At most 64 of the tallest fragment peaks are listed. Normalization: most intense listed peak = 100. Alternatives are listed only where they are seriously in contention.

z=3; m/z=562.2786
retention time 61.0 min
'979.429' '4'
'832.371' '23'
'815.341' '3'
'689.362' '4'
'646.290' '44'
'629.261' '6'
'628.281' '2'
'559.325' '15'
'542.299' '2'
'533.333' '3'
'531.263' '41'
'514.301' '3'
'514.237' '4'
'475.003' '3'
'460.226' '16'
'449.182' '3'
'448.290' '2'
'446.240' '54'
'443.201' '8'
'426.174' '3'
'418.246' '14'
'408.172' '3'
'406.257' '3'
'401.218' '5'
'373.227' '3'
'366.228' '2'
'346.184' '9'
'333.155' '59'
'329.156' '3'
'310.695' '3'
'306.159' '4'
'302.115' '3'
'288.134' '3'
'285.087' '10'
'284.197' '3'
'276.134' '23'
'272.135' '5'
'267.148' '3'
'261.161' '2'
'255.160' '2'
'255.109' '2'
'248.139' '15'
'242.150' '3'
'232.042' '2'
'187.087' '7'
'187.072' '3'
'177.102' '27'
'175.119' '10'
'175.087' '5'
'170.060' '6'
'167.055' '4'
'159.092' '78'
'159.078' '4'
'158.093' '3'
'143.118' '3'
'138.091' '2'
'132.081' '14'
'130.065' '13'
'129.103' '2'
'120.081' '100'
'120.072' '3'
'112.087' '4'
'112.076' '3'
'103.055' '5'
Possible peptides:
#1 [Carbamidomethyl]-FAGLLFFWDANGNR, likely, 75%
Precursor neutral mass: 1683.814 Da
Ion assignments: 112.087 is immonium R-NH3, 120.081 is immonium F, 158.093 is y(1)-NH3, 159.078 is DA-CO internal, 159.092 is immonium W, 175.119 is y(1), 177.102 is a(1), 187.072 is DA internal, 242.150 is AGL internal, 248.139 is a(2), 261.161 is LF internal, 272.135 is y(2)-NH3, 276.134 is b(2), 284.197 is GLL internal, 302.115 is WD internal, 329.156 is y(3)-NH3, 333.155 is b(3), 346.184 is y(3), 408.172 is y(7)-NH3²⁺, 418.246 is a(4), 443.201 is y(4)-NH3, 446.240 is b(4), 449.182 is FWD internal, 460.226 is y(4), 514.237 is y(5)-NH3, 531.263 is y(5), 559.325 is b(5), 628.281 is y(6)-H2O, 629.261 is y(6)-NH3, 646.290 is y(6), 815.341 is y(7)-NH3, 832.371 is y(7), 979.429 is y(8)

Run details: Biological source: Methylomonas sp. Sample details: strain: DH-1; material: cells; medium: nitrate mineral salts medium with 20% methane. Peptides were produced with trypsin as the protease. The instrument was Q Exactive Plus, and the fragmentation method was HCD.